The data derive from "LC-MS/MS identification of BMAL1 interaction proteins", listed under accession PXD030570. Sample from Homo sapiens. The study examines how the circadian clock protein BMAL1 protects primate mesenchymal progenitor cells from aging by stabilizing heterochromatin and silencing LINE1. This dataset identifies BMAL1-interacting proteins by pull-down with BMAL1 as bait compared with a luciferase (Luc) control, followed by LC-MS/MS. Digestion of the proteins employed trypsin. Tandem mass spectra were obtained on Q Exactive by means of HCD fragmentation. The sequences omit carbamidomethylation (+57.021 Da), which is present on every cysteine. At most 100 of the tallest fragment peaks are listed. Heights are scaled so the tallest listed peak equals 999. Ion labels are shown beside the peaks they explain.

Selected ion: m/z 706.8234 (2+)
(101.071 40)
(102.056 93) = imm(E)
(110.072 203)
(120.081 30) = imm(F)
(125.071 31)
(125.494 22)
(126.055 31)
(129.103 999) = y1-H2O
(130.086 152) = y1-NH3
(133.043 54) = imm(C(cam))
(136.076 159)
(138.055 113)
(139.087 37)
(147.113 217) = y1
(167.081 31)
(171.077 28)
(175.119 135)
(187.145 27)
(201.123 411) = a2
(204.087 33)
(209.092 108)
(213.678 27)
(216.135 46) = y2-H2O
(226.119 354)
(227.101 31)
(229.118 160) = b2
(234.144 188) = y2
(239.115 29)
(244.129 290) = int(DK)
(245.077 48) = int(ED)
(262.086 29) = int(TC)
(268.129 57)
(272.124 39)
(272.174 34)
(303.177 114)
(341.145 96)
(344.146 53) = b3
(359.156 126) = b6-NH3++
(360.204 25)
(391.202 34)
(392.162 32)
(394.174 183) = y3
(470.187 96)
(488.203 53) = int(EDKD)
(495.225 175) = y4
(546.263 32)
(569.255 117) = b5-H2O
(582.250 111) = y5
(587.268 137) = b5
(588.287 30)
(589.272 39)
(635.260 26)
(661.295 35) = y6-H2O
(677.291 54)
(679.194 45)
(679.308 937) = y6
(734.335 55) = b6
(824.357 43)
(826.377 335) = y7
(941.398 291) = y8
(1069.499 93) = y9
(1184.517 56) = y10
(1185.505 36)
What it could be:
  VEDKDFPSTCSK | 0.99
PTMs: only the fixed ones | Calculated mass: 1411.6289 Da | Precursor error: +2.3 ppm | Share of listed intensity explained: 71% | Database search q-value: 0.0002 | Source protein: Basic helix-loop-helix ARNT-like protein 1 (BMAL1, O00327) | Measured neutral mass: 1411.632 Da